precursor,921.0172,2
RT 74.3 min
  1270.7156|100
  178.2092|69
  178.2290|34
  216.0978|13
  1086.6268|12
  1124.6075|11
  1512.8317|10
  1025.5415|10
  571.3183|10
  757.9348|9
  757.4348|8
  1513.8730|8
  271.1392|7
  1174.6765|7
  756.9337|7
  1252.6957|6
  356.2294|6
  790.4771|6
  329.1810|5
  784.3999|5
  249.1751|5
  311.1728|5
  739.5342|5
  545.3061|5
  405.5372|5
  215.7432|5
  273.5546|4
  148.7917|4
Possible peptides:
* NITK[GG]LKDEVKAASPGR, 60%
Precursor neutral mass: 1840.020 Da
Annotated peaks: 311.1728 -> b3-H2O, 329.1810 -> b3, 571.3183 -> b4, 1252.6957 -> y12-H2O, 1270.7156 -> y12, 1512.8317 -> b13

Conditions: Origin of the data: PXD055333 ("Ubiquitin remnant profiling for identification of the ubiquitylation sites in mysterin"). The sample was taken from Homo sapiens. The sample was digested using trypsin. Data were collected with HCD fragmentation on Orbitrap Fusion Lumos.